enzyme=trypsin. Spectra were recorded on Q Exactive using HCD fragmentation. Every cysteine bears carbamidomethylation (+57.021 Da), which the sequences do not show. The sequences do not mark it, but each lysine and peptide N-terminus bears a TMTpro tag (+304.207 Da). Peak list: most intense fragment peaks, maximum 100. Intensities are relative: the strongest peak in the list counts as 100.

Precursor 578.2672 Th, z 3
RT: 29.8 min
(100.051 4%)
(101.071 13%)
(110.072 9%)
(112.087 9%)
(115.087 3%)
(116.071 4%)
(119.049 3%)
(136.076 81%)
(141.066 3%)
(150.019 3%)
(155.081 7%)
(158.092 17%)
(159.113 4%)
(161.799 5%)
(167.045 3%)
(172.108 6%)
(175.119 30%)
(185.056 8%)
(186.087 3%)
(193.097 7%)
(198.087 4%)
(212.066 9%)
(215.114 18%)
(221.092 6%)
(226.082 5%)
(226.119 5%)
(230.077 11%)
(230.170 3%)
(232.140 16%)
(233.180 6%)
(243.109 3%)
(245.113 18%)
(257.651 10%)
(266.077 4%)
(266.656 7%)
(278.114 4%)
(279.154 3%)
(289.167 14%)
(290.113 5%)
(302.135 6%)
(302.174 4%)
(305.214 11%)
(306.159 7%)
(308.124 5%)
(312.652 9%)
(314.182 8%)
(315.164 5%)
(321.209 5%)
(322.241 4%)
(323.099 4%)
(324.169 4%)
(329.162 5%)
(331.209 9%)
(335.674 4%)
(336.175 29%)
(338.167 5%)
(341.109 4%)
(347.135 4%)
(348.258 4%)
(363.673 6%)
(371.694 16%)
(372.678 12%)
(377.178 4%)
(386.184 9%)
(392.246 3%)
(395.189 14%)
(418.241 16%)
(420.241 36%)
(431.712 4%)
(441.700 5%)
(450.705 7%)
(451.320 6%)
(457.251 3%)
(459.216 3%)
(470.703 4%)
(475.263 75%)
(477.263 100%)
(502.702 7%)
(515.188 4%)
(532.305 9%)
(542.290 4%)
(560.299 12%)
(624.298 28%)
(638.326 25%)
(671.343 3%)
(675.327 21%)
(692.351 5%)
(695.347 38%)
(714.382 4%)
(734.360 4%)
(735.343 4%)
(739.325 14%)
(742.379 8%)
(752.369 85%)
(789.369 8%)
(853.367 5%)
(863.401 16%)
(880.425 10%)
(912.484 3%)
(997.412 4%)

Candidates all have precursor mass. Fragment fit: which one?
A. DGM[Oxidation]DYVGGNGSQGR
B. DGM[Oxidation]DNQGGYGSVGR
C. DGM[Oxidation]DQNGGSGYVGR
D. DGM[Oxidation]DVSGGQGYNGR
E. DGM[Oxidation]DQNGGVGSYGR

Candidate B. A count of matched b and y ions gives 8 for A, 14 for B, 10 for C, 6 for D and 9 for E.

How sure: almost certain
Matched peaks: {"b2": 477.263, "y8": 752.369, "immonium Y": 136.076, "y5": 475.263, "y7": 695.347, "b1": 420.241, "y1": 175.119, "b3": 624.298, "y6": 638.326, "b4-CH4SO": 675.327, "y2-NH3": 215.114, "y1-NH3": 158.092, "y2": 232.140, "y9-NH3": 863.401, "y4": 418.241, "b4": 739.325, "immonium Q": 101.071, "b3-CH4SO": 560.299, "int DN": 230.077, "tag ion": 305.214, "y9": 880.425, "y3": 331.209, "immonium R-NH3": 112.087, "y3-NH3": 314.182, "b5-CH4SO": 789.369, "int GY-CO": 193.097, "int GY": 221.092, "b5": 853.367, "int YGS": 308.124, "int YGS-H2O": 290.113, "y8-NH3": 735.343, "y8-H2O": 734.360, "y9-H2O(2+)": 431.712, "int GGY": 278.114, "int QG": 186.087, "int NQ": 243.109, "y5-H2O": 457.251, "a1": 392.246}